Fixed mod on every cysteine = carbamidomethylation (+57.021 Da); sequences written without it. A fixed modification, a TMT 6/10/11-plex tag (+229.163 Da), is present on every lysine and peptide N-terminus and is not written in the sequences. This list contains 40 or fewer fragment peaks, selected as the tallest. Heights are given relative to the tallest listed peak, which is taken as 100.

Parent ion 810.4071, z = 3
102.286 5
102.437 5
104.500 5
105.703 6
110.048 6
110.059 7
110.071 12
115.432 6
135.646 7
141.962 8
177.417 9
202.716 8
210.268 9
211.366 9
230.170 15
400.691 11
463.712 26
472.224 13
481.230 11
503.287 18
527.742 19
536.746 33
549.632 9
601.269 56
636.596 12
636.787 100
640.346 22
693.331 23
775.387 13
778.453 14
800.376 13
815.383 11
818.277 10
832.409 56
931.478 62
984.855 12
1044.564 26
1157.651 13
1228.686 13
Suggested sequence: AMAHCGSQEALIVGGVGCNLR (0.99)
Error: +0.8 ppm | Explained intensity: 76% | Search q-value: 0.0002 | Protein match: N(6)-L-threonylcarbamoyladenine synthase (OSGEP, A0ABI7XE95) | Organism: Felis catus | Observed mass: 2428.199 Da
Interpreted peaks:
102.286 5 none
102.437 5 none
104.500 5 none
105.703 6 none
110.048 6 none
110.059 7 none
110.071 12 H immonium
115.432 6 none
135.646 7 none
141.962 8 none
177.417 9 none
202.716 8 none
210.268 9 none
211.366 9 none
230.170 15 tag ion
400.691 11 b5++
463.712 26 b7-H2O++
472.224 13 none
481.230 11 none
503.287 18 b3
527.742 19 b8-H2O++
536.746 33 b8++
549.632 9 none
601.269 56 b9++
636.596 12 none
636.787 100 b10++
640.346 22 b4
693.331 23 b11++
775.387 13 y7
778.453 14 none
800.376 13 b5
815.383 11 y8-NH3
818.277 10 none
832.409 56 y8
931.478 62 y9
984.855 12 none
1044.564 26 y10
1157.651 13 y11
1228.686 13 y12

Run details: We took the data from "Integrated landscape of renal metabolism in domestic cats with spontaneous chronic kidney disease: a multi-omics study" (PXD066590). The sample is from Felis catus. Sample conditions: material: kidney medulla. Digestion was done with trypsin. Mass spectrometer used: Orbitrap Fusion Lumos.